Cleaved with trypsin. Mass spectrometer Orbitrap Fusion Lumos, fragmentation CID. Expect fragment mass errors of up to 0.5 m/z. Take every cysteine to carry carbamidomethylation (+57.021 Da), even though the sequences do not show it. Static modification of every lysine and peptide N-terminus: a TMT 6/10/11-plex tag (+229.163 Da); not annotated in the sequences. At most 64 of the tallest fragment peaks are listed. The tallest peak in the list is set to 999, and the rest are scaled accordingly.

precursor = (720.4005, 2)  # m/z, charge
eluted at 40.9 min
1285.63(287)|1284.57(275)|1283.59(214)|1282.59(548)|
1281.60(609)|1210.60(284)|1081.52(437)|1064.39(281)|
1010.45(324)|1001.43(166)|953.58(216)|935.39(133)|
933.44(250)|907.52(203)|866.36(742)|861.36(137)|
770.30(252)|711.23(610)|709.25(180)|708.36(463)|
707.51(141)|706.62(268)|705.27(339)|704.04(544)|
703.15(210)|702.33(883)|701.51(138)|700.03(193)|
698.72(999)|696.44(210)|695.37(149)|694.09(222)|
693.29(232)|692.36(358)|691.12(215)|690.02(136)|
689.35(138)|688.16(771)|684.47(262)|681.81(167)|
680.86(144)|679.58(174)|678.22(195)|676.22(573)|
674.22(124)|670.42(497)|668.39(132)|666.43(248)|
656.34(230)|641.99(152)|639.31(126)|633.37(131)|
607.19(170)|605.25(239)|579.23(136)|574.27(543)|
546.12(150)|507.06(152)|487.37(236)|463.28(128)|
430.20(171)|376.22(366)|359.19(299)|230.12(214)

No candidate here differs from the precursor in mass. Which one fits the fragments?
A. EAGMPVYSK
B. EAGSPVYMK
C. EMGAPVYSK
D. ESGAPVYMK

Option B: EAGSPVYMK.

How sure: secure
Annotated peaks:
b1 359.19
y1 376.22
b2 430.20
b4 574.27
y3 670.42
prec-18(2+) 711.23
b6 770.30
y5 866.36
b7 933.44
y6 953.58
y7 1010.45
b8 1064.39
y8 1081.52